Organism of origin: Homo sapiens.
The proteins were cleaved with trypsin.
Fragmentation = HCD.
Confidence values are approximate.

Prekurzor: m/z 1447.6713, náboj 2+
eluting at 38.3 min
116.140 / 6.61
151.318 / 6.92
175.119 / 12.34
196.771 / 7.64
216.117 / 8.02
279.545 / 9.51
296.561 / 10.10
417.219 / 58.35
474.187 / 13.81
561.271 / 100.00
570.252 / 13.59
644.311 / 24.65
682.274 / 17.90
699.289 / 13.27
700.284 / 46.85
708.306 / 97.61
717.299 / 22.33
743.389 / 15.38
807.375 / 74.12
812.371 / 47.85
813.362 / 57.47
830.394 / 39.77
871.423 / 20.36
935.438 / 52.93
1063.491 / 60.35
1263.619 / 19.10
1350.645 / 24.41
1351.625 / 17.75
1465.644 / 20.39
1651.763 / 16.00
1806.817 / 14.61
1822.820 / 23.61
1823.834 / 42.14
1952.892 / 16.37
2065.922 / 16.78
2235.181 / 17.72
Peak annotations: y1 175.119; y4 417.219; y6 561.271; b6-H2O 570.252; y7-CH4SO 644.311; b7-H2O 699.289; b7-NH3 700.284; y7 708.306; b7 717.299; y8 807.375; b8-H2O 812.371; b8-NH3 813.362; b8 830.394; y9 935.438; y10 1063.491; y12 1263.619; y13 1350.645; y14 1465.644; y16 1651.763; y18 1822.820; y18 iso1 1823.834
Assignment: ATANTEEIIEGNSVDSSIQQVM[+15.9949]GSGGQR
P(correct): 99%
Other candidates: none in contention
Elemental formula: C115H192N36O49S
Backbone bonds with an ion: 14 of 27
Stretches of unproven order: A1-E7, I9-E10, G11-N12, S13-V14, S17-I18, G23-S24, G25-Q27